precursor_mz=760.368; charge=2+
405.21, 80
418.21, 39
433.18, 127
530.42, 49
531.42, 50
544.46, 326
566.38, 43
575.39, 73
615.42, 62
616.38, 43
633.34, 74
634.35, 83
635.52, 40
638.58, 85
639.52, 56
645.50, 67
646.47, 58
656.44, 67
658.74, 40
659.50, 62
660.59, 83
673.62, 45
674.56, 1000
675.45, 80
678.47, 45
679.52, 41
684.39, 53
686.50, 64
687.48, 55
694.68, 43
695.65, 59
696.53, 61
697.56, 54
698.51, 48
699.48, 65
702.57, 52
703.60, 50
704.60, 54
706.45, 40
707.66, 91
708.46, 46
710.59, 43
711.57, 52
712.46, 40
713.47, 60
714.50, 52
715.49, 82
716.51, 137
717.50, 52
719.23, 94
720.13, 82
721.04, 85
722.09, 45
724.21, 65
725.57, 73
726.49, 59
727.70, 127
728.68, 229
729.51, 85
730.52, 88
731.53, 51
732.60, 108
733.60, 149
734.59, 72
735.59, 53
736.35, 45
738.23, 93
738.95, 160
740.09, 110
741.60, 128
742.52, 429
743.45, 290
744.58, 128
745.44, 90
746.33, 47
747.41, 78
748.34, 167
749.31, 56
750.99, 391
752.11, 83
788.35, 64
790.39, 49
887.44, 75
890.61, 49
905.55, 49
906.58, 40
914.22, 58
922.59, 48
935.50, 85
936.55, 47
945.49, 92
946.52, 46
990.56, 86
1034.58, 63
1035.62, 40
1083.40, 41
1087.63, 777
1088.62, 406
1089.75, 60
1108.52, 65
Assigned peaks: 633.34 [y6], 732.60 [y7], 990.56 [y9], 1087.63 [y10], 544.46 [y10 2+], 674.56 [y12 2+], 433.18 [b4], 530.42 [b5], 788.35 [b7], 887.44 [b8], 615.42 [y6-H2O], 715.49 [y7-NH3], 405.21 [a4], 750.99 [precursor-H2O 2+], 1088.62 [y10 M+1]
ID: GDPYPQ(deam)EVSATVQK [0.85] or another sequence or form [0.15]
Mods: deamidation on Q6 | Bonds covered: 5 of 13 | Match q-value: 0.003 | Measured neutral mass: 1518.721 Da | Residues the ladder does not order: G1-D2, P3-Y4, Q6-E7, S9-K14

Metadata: The sample material stems from Homo sapiens. The study maps proteins bound to the long non-coding RNA TUG1 in HEK293T cells by CRISPR-guided proximity biotinylation (CARPID) followed by quantitative mass spectrometry, under normal conditions and after camptothecin treatment. MALAT1-targeted CARPID serves as a specificity comparison. Recorded for this sample: strain: HEK293T; material: cells; treatment: bait: MALAT1-targeting guide RNA; method: CARPID proximity labelling, LC-MS/MS. Peptides were produced with trypsin as the protease. Fragment m/z values are accurate only to about 0.5.